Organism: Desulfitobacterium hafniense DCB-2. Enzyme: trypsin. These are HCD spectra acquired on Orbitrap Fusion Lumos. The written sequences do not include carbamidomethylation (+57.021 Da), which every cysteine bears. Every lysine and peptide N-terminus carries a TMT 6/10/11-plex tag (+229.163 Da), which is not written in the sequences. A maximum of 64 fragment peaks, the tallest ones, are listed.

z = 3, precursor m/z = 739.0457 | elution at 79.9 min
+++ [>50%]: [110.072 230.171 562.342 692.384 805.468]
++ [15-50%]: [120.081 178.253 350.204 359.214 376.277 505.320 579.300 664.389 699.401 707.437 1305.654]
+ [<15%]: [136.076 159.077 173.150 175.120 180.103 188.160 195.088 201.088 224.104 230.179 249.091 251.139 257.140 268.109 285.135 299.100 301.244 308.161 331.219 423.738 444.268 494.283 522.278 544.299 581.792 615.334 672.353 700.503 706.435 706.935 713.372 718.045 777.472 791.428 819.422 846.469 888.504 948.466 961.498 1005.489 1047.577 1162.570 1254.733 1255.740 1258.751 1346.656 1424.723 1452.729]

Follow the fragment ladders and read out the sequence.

The precursor at m/z 739.0457, charge 3+, has a neutral mass of 2214.115 Da.

y ladder as read from the C-terminus, with water plus a proton (19.018) as the base:
y1 376.277: +357.259 = K(+229.16)
y2 505.320: +129.043 = E
y3 562.342: +57.022 = G
y4 699.401: +137.059 = H
y5 846.469: +147.068 = F
y6 961.498: +115.029 = D
y(n) 1162.570: +201.072 = a mass that would fit N + S
Delta (MH+ - last y): 1052.55 = a gap, left open

b ions: N-terminus first, starting mass one proton (1.007):
b1 359.214: +358.207 = E with the terminal +229.16
b2 522.278: +163.064 = Y
b3 579.300: +57.022 = G
b4 692.384: +113.084 = L/I
b5 805.468: +113.084 = L/I

Between the cleavages of b 805.468 and y 1162.570, by the precursor mass: 248.09 = a mass that would fit M(+15.99) + T

Together the steps give EYGLL[248.09 Da][201.072 Da]DFHGEK, with each open stretch written as its mass. Each L may be isoleucine.

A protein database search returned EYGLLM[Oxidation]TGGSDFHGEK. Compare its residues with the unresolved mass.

Gap 248.09 -> M[Oxidation]T (248.083)
Gap 201.072 -> GGS (201.075)
Peptide mass: 2214.103 Da (calculated).

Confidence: 0.99
Fragment ions: 562.342 y3, 692.384 b4, 230.171 intact tag, 110.072 H immonium, 805.468 b5, 579.300 b3, 376.277 y1, 350.204 y4^2, 699.401 y4, 664.389 a4, 120.081 F immonium, 359.214 b1, 505.320 y2, 1305.654 b11-64, 888.504 b6-64, 522.278 b2, 331.219 a1, 846.469 y5, 777.472 a5, 285.135 int(FH), 961.498 y6, 423.738 y5^2, 1162.570 y9, 494.283 a2, 257.140 int(FH-28), 136.076 Y immonium, 1346.656 y11-64, 1452.729 b12-64, 159.077 int(TG), 195.088 int(HG), 249.091 int(M[Oxidation]T), 581.792 y9^2